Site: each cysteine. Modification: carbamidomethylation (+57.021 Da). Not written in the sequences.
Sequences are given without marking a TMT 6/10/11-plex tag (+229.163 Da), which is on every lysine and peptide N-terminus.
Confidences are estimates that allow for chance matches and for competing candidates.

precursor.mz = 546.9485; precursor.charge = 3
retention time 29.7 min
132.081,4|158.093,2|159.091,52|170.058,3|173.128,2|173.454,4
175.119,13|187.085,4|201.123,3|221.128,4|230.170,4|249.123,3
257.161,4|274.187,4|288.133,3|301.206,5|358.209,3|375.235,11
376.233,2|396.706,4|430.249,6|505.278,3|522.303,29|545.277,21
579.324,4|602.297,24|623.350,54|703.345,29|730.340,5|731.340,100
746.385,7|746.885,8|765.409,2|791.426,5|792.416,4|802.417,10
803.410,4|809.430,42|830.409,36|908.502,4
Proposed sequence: AEDGEVWTFTVR
Probability correct: 99%
Elemental formula: C71[13C]4H112N17[15N]O23; Share of listed intensity explained: 90%; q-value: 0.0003; Precursor neutral mass: 1637.824 Da; Order not fixed by the main ion series: none
Fragment matches: y1-NH3 at 158.093 | imm(W) at 159.091 | internal TV-CO at 173.128 | y1 at 175.119 | internal TV at 201.123 | internal TF-CO at 221.128 | whole tag at 230.170 | internal TF at 249.123 | y2-NH3 at 257.161 | y2 at 274.187 | internal WT at 288.133 | b1 at 301.206 | y3-NH3 at 358.209 | y3 at 375.235 | y6-NH3 2+ at 396.706 | b2 at 430.249 | y4-NH3 at 505.278 | y4 at 522.303 | b3 at 545.277 | b4 at 602.297 | y5 at 623.350 | a5 at 703.345 | b5 at 731.340 | y6-H2O at 791.426 | a6 at 802.417 | y6 at 809.430 | b6 at 830.409 | y7 at 908.502

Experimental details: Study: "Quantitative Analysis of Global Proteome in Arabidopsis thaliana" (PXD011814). Source species: Arabidopsis thaliana. The digest was prepared with trypsin. Which instrument and fragmentation? Q Exactive and HCD.